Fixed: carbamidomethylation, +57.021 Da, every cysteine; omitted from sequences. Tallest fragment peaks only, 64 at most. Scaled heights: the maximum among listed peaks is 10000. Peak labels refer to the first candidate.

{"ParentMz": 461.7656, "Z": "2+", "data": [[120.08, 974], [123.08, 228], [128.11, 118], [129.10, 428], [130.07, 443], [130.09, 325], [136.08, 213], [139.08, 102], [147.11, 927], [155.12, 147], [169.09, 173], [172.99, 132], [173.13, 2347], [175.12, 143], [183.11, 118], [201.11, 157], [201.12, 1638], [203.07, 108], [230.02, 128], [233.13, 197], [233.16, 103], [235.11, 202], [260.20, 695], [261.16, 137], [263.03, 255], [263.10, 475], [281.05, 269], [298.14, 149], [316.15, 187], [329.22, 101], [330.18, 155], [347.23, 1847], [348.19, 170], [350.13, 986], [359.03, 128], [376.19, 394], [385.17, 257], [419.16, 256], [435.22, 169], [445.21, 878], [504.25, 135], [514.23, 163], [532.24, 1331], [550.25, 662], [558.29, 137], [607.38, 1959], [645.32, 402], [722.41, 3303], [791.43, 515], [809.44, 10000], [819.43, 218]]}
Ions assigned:
y1 +K: 147.11
y2 +I: 260.20
y3 +S: 347.23
y5 +FL: 607.38
y6 +D: 722.41
y7 +S: 809.44
b2 +IS: 201.12
b3 +D: 316.15
y1-H2O: 129.10
y1-NH3: 130.09
y3-H2O: 329.22
y7-H2O: 791.43
b2-H2O: 183.11
b3-H2O: 298.14
b4-H2O: 445.21
b5-H2O: 558.29
b6-H2O: 645.32
a2: 173.13
internal-SD: 203.07
internal-FL-CO: 233.16
internal-DF-CO: 235.11
internal-FL: 261.16
internal-DF: 263.10
internal-FLS-H2O: 330.18
internal-FLS: 348.19
internal-SDF: 350.13
internal-DFL: 376.19
immonium F: 120.08
ID: ISDFLSIK 99%
Molecular formula: C43H71N9O13 | Theoretical neutral mass: 921.5171 Da | Bonds covered: 6 of 7 | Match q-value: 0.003 | Precursor neutral mass: 921.517 Da | Order not shown by the fragments: F4-L5

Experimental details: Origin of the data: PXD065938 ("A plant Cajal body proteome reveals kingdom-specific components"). organism=Nicotiana benthamiana. Sample details: material: leaf; extract: streptavidin-enriched biotinylated proteins; treatment: biotin labelling; method: Q Exactive HF, top7; pooled peak list. enzyme=trypsin. Where isotope peaks gave a fragment's charge, it was converted to its singly charged m/z.